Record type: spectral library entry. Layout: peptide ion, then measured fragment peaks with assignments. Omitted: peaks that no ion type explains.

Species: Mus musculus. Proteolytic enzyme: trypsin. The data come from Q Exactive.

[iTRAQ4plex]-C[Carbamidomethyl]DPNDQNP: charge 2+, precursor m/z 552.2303
101.071 2 imm(Q)
145.108 9 cleaved tag
212.103 7 y2-18
213.087 8 y2-17
230.113 4 y2
244.092 4 DQ internal
277.145 8 a1
305.139 16 b1
327.130 7 DPN internal
420.167 100 b2
442.158 2 DPND internal
455.189 4 y4-18
517.219 3 b3
569.232 2 y5-18
570.219 2 y5-17
603.267 1 a4
631.263 19 b4
728.281 2 b5-18
729.266 3 b5-17
746.290 35 b5
857.320 2 b6-17
874.349 9 b6
988.391 2 b7
Certainty: very high, 99%

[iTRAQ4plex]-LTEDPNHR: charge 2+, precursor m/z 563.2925
110.071 13 imm(H)
112.087 3 imm(R-17)
145.109 33 cleaved tag
158.092 8 y1-17
175.119 34 y1
230.199 3 a1
258.193 6 b1
295.151 7 y2-17
312.178 5 y2
349.164 4 PNH internal
488.285 7 b3
506.248 12 y4-17
523.273 100 y4
585.301 5 b4-18
603.313 25 b4
620.284 8 y5-18
621.278 4 y5-17
749.332 3 y6-18
868.391 14 y7
Certainty: high, 95%

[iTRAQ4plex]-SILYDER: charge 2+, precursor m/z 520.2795
112.087 2 imm(R-17)
136.076 3 imm(Y)
145.108 8 cleaved tag
158.092 4 y1-17
175.119 30 y1
204.146 7 a1
227.175 1 IL internal
232.141 21 b1
245.076 2 DE internal
279.097 2 YD internal
286.151 5 y2-18
287.135 7 y2-17
304.161 100 y2
317.230 6 a2
327.214 2 b2-18
345.225 21 b2
392.181 3 LYD internal
402.161 4 y3-17
408.139 1 YDE internal
419.188 3 y3
430.314 7 a3
458.309 20 b3
511.276 1 precursor-18^2+
565.225 3 y4-17
582.251 7 y4
593.379 3 a4
621.372 4 b4
678.311 2 y5-17
695.336 13 y5
736.400 18 b5
808.420 13 y6
865.443 2 b6
Certainty: very high, 99%